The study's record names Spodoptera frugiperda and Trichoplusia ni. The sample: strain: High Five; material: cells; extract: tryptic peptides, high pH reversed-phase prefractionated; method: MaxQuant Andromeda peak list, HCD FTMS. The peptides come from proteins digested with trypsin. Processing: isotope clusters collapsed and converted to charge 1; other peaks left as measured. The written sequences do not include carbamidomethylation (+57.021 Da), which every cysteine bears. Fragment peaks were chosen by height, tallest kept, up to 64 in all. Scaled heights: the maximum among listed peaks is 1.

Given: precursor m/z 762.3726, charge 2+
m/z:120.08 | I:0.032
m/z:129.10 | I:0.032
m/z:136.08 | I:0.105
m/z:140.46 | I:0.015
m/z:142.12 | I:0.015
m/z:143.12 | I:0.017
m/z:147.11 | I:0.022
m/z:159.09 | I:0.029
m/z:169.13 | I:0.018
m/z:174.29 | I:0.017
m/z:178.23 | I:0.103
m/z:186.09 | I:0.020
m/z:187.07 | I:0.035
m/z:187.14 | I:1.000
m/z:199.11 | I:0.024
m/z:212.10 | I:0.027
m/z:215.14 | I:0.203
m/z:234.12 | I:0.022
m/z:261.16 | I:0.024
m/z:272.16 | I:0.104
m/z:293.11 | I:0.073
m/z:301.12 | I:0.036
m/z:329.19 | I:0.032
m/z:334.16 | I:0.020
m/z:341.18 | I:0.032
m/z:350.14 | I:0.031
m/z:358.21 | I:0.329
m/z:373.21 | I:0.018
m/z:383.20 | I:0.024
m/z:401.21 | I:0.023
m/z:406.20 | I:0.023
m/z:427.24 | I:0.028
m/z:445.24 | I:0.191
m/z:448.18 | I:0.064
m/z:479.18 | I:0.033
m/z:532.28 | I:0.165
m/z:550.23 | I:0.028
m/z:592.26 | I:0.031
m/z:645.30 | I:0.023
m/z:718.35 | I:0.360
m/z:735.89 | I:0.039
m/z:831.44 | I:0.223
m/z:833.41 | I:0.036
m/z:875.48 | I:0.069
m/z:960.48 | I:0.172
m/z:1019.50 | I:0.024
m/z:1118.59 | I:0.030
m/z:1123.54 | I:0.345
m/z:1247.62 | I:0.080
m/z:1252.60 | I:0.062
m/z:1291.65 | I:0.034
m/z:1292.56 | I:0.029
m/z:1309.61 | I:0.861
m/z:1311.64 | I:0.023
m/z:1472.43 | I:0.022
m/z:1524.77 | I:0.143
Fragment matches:
129.10,y1-H2O
136.08,imm Y
147.11,y1
159.09,imm W
187.07,GE internal
187.14,a2
212.10,PN internal
215.14,b2
261.16,y2
272.16,b3
293.11,EY internal
341.18,y3-NH3
350.14,GEY internal
358.21,y3
401.21,b4
406.20,YEI internal
427.24,y4-H2O
445.24,y4
479.18,GEYE internal
532.28,y5
718.35,y6
831.44,y7
960.48,y8
1123.54,y9
1252.60,y10
1292.56,y11-NH3
1309.61,y11
Best candidate: TLGEYEIWSSPNK - 99%
Modified residues: none
Elemental formula: C69H102N16O23
Theoretical neutral mass: 1522.7304 Da
Error: +0.2 ppm
Explained intensity: 81%
Bonds covered: 11 of 12
Taxon: Trichoplusia ni
Measured neutral mass: 1522.731 Da